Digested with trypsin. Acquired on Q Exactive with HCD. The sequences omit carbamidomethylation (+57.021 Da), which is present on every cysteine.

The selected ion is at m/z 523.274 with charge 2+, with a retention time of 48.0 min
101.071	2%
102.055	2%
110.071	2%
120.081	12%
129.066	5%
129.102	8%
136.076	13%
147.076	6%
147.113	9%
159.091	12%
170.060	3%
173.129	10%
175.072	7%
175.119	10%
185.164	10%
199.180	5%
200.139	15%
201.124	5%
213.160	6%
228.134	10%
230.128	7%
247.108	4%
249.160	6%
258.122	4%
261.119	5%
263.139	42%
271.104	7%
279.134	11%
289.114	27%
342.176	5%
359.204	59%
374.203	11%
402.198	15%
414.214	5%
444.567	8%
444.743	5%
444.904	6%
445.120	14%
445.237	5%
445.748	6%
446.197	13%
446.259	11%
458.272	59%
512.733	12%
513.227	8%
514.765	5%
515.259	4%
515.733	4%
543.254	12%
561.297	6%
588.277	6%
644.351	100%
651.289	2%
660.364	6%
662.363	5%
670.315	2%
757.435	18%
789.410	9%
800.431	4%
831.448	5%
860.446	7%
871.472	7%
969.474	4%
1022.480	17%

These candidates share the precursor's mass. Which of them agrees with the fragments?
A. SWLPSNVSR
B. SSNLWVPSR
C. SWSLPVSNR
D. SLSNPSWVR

B, peptide SSNLWVPSR.

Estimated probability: 99%
Annotation:
175.119: y1 +R
359.204: y3 +PS
458.272: y4 +V
644.351: y5 +W
757.435: y6 +L
871.472: y7 +N
175.072: b2 +SS
289.114: b3 +N
402.198: b4 +L
588.277: b5 +W
342.176: y3-NH3
271.104: b3-H2O
670.315: b6-NH3
147.076: a2
261.119: a3
374.203: a4
514.765: precursor-NH3++
200.139: internal NL-CO
228.134: internal NL
414.214: internal NLW
159.091: imm. W